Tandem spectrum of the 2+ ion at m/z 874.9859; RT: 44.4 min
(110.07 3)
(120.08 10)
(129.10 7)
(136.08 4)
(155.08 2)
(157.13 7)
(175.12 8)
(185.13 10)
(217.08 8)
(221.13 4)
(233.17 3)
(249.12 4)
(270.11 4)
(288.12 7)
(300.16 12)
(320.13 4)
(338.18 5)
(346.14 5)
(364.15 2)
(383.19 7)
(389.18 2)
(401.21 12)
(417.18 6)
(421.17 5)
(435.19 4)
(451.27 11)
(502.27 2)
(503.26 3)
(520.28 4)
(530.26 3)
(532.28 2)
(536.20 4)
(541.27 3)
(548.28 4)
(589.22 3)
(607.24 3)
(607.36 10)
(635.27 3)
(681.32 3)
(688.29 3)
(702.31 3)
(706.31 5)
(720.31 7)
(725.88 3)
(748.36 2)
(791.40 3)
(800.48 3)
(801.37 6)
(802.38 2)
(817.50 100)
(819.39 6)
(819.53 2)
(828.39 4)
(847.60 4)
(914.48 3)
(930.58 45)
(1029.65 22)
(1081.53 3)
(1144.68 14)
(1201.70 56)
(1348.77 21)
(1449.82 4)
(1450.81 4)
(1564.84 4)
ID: IADTFGDVLPIGVIYR
Confidence: 0.99
Mods: none
Molecular formula: C82H129N19O23
Monoisotopic mass: 1747.9509 Da
Error: +3.6 ppm
Cleavages seen: 12 of 15
Source protein: Pyruvate ferredoxin oxidoreductase, beta subunit (porB, Q72BR4)
Stretches of unproven order: I1-A2, P10-I11, G12-V13
What each peak is:
y1+	175.12
y2+	338.18
y3+	451.27
y5+	607.36
y7+	817.50
y8+	930.58
y9+	1029.65
y10+	1144.68
y11+	1201.70
y12+	1348.77
y13+	1449.82
y14+	1564.84
b2+	185.13
b3+	300.16
b4+	401.21
b5+	548.28
b8+	819.39
y7-NH3+	800.48
b4-H2O+	383.19
b5-H2O+	530.26
b7-H2O+	702.31
a2+	157.13
a5+	520.28
a8+	791.40
internal DT	217.08
internal TF-CO	221.13
internal TF	249.12
internal ADT-H2O	270.11
internal ADT	288.12
internal FGD	320.13
internal DTF-H2O	346.14
internal DTF	364.15
internal DTFG	421.17
internal ADTF	435.19
immonium F	120.08
immonium Y	136.08
y13+ isotope	1450.81

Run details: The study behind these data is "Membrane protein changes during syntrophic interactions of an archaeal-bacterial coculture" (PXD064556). The study's record names Nitratidesulfovibrio vulgaris str. Hildenborough and Methanococcus maripaludis S2. Sample details: material: whole cells; medium: CCMA medium, anaerobic, 37 °C; time: stationary phase. For digestion, trypsin was used. Spectra from Orbitrap Exploris 480, fragmentation method HCD.